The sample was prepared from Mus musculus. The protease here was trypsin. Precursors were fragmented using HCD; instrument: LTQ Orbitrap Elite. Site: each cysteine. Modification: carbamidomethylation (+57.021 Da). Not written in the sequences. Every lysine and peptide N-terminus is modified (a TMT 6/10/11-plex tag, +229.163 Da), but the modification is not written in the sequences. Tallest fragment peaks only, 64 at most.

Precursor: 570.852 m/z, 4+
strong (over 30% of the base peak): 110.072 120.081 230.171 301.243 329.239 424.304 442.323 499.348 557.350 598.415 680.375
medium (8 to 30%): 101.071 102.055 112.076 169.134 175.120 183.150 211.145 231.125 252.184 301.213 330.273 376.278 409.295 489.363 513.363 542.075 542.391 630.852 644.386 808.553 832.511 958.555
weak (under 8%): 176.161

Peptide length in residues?
17 amino acid residues.

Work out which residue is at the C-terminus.
Arginine, written R.

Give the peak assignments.
175.120 (y(1)+ +R); 630.852 (y(9)++); 680.375 (y(10)++ +V); 329.239 (b(1)+ +V); 442.323 (b(2)+ +L); 499.348 (b(3)+ +G); 598.415 (b(4)+ +V); 808.553 (b(6)+ +PI); 424.304 (b(2)-H2O+); 301.243 (a(1)+); 183.150 (int PI-CO); 211.145 (int PI); 101.071 (imm(Q)); 102.055 (imm(E)); 230.171 (cleaved tag)

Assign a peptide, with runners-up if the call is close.
VLGVPIIVQASQAEKNR, probability 0.99

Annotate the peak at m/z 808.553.
At m/z 808.553 the ion is b(6)+, which denotes the first 6 residues (VLGVPI), charge 1+.

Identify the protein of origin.
RNA-binding protein 39 (Rbm39, Q8VH51), residues 218 to 234.

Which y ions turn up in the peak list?
y1, y9 and y10.

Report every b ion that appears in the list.
b1, b2, b3, b4 and b6.